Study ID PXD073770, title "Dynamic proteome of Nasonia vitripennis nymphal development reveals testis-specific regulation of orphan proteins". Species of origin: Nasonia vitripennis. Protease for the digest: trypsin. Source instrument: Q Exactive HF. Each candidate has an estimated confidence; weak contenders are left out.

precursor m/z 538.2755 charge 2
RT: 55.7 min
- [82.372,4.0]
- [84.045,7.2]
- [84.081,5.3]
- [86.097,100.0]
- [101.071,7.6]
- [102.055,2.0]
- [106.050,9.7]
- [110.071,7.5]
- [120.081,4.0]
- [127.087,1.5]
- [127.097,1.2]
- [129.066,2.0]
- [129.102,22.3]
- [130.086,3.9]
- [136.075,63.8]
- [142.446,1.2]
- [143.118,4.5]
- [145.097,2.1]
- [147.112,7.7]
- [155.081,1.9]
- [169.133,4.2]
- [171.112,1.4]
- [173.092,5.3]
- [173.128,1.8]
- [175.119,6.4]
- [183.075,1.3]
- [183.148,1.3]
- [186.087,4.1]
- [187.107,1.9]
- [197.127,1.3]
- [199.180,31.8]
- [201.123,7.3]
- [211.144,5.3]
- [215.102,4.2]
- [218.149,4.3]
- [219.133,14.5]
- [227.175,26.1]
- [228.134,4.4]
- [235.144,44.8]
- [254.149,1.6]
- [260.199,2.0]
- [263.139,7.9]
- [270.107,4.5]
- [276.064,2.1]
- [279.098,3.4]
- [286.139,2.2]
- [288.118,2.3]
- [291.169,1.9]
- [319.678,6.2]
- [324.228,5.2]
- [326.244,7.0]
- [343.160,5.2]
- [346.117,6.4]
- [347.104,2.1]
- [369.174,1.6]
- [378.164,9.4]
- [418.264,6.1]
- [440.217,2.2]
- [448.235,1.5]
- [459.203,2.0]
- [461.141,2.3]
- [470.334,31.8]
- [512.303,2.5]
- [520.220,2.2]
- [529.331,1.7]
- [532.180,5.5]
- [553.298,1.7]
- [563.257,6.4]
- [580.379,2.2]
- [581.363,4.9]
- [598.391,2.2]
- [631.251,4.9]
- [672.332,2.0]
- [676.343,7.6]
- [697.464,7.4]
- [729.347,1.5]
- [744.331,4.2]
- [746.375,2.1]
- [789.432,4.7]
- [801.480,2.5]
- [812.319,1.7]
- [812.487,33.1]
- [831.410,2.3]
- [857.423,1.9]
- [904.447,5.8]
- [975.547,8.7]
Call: IIVADC(cam)GQLS
How sure: 99%
Precursor mass error: -1.4 ppm | Matched intensity: 35% | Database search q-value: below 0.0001 | Protein: Peptidyl-prolyl cis-trans isomerase (100114083, K7IM71) | Protein positions: 156-165 | Species: Nasonia vitripennis | Residues the ladder does not order: A4-D5
Fragment annotation: 84.045 imm. Q-NH3 | 86.097 imm. L/I | 101.071 imm. Q | 106.050 y1 | 199.180 a2 | 201.123 y2-H2O | 219.133 y2 | 227.175 b2 | 286.139 internal-VAD | 326.244 b3 | 346.117 internal-C(cam)GQ | 347.104 internal-ADC(cam) | 459.203 internal-C(cam)GQL | 461.141 internal-DC(cam)GQ | 512.303 b5 | 672.332 b6 | 729.347 b7 | 857.423 b8